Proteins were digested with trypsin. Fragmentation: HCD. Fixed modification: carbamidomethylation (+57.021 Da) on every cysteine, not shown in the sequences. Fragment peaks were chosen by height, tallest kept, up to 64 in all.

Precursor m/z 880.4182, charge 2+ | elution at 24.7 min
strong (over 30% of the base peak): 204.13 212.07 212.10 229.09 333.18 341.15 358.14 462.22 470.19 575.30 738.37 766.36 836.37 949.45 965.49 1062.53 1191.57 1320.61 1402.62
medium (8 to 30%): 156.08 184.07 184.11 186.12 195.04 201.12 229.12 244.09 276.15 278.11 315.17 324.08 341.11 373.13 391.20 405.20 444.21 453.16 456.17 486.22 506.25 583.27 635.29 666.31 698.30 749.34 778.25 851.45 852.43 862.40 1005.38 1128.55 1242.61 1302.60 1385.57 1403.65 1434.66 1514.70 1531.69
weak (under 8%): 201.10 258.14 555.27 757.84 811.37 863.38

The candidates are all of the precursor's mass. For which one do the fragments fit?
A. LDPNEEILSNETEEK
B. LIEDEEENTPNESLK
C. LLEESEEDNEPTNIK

It is A, LDPNEEILSNETEEK. b and y ions matched: 15 for A, 0 for B and 0 for C.

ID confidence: 99%
Interpreted peaks:
201.12 a2
229.12 b2
258.14 y2-H2O
276.15 y2
315.17 internal LSN
373.13 internal NEE
405.20 y3
444.21 internal LSNE
456.17 internal DPNE
470.19 internal PNEE
506.25 y4
583.27 internal PNEEI
635.29 y5
698.30 b6
749.34 y6
757.84 y13-NH3 2+
766.36 y13 2+
836.37 y7
949.45 y8
1062.53 y9
1191.57 y10
1302.60 y11-H2O
1320.61 y11
1434.66 y12
1514.70 y13-NH3
1531.69 y13
Likely also present: NNECNYNIYIEEGK/2 at m/z 880.39, with y2 204.13, b2 229.09, y3 333.18, b3 358.14, y4 462.22, y5 575.30, y6 738.37, y7 851.45, y8 965.49, y9 1128.55, y11 1402.62